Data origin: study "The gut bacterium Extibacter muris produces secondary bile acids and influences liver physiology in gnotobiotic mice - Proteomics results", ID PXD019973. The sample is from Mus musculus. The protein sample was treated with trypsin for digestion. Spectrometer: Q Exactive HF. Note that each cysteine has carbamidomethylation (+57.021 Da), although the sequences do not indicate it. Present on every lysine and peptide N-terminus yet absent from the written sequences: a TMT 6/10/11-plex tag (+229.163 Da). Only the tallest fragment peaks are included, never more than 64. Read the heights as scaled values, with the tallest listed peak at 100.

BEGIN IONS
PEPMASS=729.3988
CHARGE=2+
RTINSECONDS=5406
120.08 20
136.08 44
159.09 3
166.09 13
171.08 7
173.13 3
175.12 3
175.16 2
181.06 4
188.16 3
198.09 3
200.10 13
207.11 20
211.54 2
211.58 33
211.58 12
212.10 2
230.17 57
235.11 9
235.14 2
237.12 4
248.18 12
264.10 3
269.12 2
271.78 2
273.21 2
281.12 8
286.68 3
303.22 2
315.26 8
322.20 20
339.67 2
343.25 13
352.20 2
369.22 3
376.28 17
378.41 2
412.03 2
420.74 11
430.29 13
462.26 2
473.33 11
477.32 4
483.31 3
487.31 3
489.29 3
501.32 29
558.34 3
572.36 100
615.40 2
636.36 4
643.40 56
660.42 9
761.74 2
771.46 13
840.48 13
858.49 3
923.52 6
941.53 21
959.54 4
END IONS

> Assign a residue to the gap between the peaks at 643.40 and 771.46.
The distance between the peaks is 128.06, which fits the residue mass of glutamine (Q), 128.06.

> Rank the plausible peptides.
LSAAAQSTVYAF (prob. 0.99)

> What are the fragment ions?
y(1) 166.09; y(2) 237.12; b(1) 343.25; b(2) 430.29; b(3) 501.32; b(4) 572.36; b(5) 643.40; b(6) 771.46; b(7) 858.49; b(8) 959.54; b(3)-H2O 483.31; b(7)-H2O 840.48; b(8)-H2O 941.53; a(1) 315.26; a(3) 473.33; a(5) 615.40; AQ internal 200.10; YA-CO internal 207.11; YA internal 235.11; imm F 120.08; imm Y 136.08; intact tag 230.17